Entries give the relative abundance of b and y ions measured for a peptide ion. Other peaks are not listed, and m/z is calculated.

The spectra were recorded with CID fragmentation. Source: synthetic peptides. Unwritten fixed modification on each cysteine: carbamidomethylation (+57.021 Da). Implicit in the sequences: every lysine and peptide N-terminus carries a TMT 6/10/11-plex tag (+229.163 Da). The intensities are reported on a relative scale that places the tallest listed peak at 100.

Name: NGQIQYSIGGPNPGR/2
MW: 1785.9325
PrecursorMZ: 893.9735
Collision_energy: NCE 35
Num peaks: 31
329.193 34 y3
344.213 48 b1
384.212 6 y8 2+
401.235 34 b2
443.236 3 y4
529.293 100 b3
540.289 11 y5
573.289 7 y11 2+
597.310 24 y6
629.831 1 y12 2+
642.377 62 b4
654.332 87 y7
693.860 1 y13 2+
722.371 8 y14 2+
767.416 18 y8
770.436 62 b5
854.448 94 y9
933.499 44 b6
1017.511 72 y10
1020.531 55 b7
1133.615 51 b8
1145.570 59 y11
1190.637 25 b9
1247.658 25 b10
1258.654 73 y12
1344.711 7 b11
1386.712 13 y13
1443.734 39 y14
1458.754 38 b12
1555.807 3 b13
1612.828 20 b14

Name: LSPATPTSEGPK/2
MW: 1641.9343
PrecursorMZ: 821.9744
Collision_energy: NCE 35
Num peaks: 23
343.254 33 b1
376.276 14 y1
430.286 59 b2
473.328 22 y2
523.290 2 y8 2+
527.339 1 b3
530.350 69 y3
598.376 23 b4
607.335 4 y10 2+
650.851 7 y11 2+
659.393 8 y4
699.424 63 b5
746.425 13 y5
847.472 4 y6
897.524 6 b7
944.525 100 y7
984.556 6 b8
1045.573 20 y8
1113.599 46 b9
1116.610 7 y9
1170.620 13 b10
1213.663 89 y10
1300.695 46 y11

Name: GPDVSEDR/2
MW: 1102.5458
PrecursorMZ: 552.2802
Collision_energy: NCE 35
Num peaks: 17
175.119 23 y1
287.192 8 b1
290.146 39 y2
303.148 2 y5 2+
360.662 2 y6 2+
384.244 3 b2
409.188 2 y7 2+
419.188 6 y3
499.271 100 b3
506.221 9 y4
598.340 9 b4
605.289 80 y5
685.372 10 b5
720.316 2 y6
814.414 53 b6
817.369 8 y7
929.441 57 b7

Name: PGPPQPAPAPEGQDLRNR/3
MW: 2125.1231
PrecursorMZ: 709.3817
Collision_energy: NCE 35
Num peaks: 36
279.677 78 y4 2+
289.162 13 y2
327.223 1 b1
337.191 5 y5 2+
384.244 79 b2
401.220 3 y6 2+
429.731 42 y7 2+
445.263 1 y3
481.297 16 b3
542.778 35 y9 2+
558.347 18 y4
578.350 4 b4
626.823 100 y11 2+
662.342 5 y12 2+
673.374 4 y5
706.409 1 b5
774.898 3 y14 2+
801.433 1 y6
803.461 4 b6
823.424 23 y15 2+
858.454 12 y7
871.950 71 y16 2+
874.498 69 b7
900.461 25 y17 2+
919.492 14 b16 2+
971.551 4 b8
976.513 26 b17 2+
987.497 73 y8
1042.588 22 b9
1084.549 14 y9
1139.641 3 b10
1155.587 3 y10
1252.639 13 y11
1268.684 13 b11
1420.729 3 y13
1568.791 14 b14

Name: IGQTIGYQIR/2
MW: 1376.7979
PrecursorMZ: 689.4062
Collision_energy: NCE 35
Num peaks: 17
288.203 3 y2
343.254 38 b1
400.276 20 b2
416.262 15 y3
528.334 27 b3
579.325 6 y4
629.382 31 b4
636.346 30 y5
742.466 39 b5
749.430 18 y6
799.488 39 b6
850.478 27 y7
962.551 29 b7
978.537 13 y8
1035.558 100 y9
1090.609 41 b8
1203.693 29 b9

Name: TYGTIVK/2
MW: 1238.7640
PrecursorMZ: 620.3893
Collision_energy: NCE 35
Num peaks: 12
331.218 50 b1
376.276 100 y1
475.344 80 y2
494.281 36 b2
551.303 27 b3
588.428 50 y3
652.350 47 b4
689.476 29 y4
746.497 77 y5
765.434 61 b5
864.503 56 b6
909.561 81 y6

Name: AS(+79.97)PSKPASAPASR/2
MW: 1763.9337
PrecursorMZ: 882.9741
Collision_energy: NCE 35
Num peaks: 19
301.207 5 b1
430.241 13 y4
468.206 10 b2
501.278 7 y5
557.333 1 y9 2+
588.310 6 y6
589.323 2 b7 2+
600.849 1 y10 2+
649.375 21 y11 2+
659.347 2 y7
732.874 1 y12 2+
756.400 100 y8
795.918 3 b12 2+
1009.548 19 b5
1113.658 12 y9
1177.638 2 b7
1200.690 1 y10
1297.743 73 y11
1335.707 3 b9

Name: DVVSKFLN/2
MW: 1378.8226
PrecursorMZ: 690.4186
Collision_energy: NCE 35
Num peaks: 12
345.197 16 b1
444.266 12 b2
494.316 23 b5 2+
543.334 12 b3
567.850 32 b6 2+
624.392 100 b7 2+
630.366 4 b4
750.471 3 y4
837.503 11 y5
936.572 10 y6
1035.640 7 y7
1134.692 3 b6

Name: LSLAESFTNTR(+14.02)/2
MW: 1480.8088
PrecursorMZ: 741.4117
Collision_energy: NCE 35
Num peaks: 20
290.182 3 y2
343.254 37 b1
404.225 3 y3
430.286 42 b2
470.230 1 y8 2+
505.273 8 y4
526.772 2 y9 2+
543.370 43 b3
614.407 53 b4
652.341 11 y5
743.450 10 b5
830.482 30 b6
868.416 36 y7
939.453 65 y8
977.551 16 b7
1052.537 30 y9
1078.598 19 b8
1139.569 100 y10
1192.641 17 b9
1293.689 13 b10